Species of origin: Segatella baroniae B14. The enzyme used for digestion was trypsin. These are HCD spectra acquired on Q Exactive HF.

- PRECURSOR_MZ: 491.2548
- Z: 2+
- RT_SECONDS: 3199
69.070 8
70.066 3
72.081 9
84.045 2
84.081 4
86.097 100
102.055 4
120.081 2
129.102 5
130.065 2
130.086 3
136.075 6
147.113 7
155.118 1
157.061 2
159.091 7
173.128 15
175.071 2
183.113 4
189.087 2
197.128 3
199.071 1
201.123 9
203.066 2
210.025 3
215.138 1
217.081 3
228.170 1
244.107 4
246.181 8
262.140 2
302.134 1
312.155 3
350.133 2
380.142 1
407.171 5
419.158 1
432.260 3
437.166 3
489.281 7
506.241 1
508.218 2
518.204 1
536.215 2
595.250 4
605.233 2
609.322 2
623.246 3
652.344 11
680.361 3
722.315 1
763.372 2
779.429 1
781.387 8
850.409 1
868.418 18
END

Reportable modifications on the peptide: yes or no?
The answer is no.

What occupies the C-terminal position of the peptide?
K = lysine.

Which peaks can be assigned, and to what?
immonium V at 72.081, immonium E-H2O at 84.045, immonium K-NH3 at 84.081, immonium L/I at 86.097, immonium E at 102.055, y1-H2O at 129.102, y1-NH3 at 130.086, immonium Y at 136.075, y1 at 147.113, immonium W at 159.091, a2 at 173.128, b2-H2O at 183.113, int(SE-CO) at 189.087, int(SE-H2O) at 199.071, b2 at 201.123, int(SE) at 217.081, y2-H2O at 228.170, int(GW) at 244.107, y2 at 246.181, b3-H2O at 312.155, int(EYG) at 350.133, int(SEY) at 380.142, int(YGW) at 407.171, y3 at 432.260, int(SEYG) at 437.166, y4 at 489.281, int(YGWV) at 506.241, int(EYGW) at 536.215, y5 at 652.344, y6-H2O at 763.372, y6 at 781.387, y7-H2O at 850.409, y7 at 868.418

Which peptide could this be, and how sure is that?
ISEYGWVK - confident
Further peaks fit a co-eluting peptide: SDVASFIDK/2 at m/z 491.25, with b2 at 203.066, y2 at 262.140, b3 at 302.134, y5 at 609.322, y6 at 680.361, y7 at 779.429